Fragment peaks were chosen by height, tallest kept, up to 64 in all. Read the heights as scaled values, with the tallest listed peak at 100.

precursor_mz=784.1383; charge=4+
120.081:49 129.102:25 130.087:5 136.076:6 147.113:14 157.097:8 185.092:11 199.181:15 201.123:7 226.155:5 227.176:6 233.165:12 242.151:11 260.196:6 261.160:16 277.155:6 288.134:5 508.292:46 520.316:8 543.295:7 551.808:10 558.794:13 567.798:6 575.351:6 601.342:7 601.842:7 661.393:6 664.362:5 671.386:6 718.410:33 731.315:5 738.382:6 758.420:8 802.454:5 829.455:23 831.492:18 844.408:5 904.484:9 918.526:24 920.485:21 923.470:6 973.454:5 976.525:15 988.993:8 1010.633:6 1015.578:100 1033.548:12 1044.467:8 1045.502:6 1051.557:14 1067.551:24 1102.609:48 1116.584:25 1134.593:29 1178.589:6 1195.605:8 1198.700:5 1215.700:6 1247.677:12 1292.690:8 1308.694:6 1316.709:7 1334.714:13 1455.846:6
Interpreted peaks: {"y(5)": 575.351, "y(12)-H2O(2+)": 671.386, "b(7)": 731.315, "b(8)": 844.408, "y(17)(2+)": 923.470, "b(9)": 973.454, "y(18)(2+)": 988.993}
Sequence: KDSVDGELEALMENGEGLSDKNQVLSLSR (90%)
PTMs: none
Elemental formula: C129H217N37O51S
Calculated monoisotopic mass: 3132.5245 Da
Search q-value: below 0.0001
Observed mass: 3132.524 Da
Order not shown by the fragments: K1-E7, A10-L11, E13-V24, L25-R29
Probable co-eluting peptide: KPAFNLSAFGTLSPSLGNSSILK (3+), giving y(1) 147.113, b(2) 226.155, y(2) 260.196, y(6) 661.393, y(7) 718.410, b(7) 758.420, b(8) 829.455, y(8) 831.492, y(9) 918.526, b(9) 976.525, y(10) 1015.578, b(10) 1033.548, y(11) 1102.609, b(11) 1134.593, y(12) 1215.700, b(12) 1247.677, b(13) 1334.714

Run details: Sample source (organism): Homo sapiens. Pull-down of endogenously NeonGreen-tagged DNA polymerase theta (Polθ) from nuclear extracts of HEK-293T knock-in cells to identify its binding partners, compared with the same beads incubated in extracts of untagged parental HEK cells. The study addresses how Polθ repairs DNA double-strand breaks in mitosis and interacts with homologous recombination proteins; three independent experiments were analysed. Protease used: trypsin. Instrument: Orbitrap Exploris 480 (fragmentation by HCD).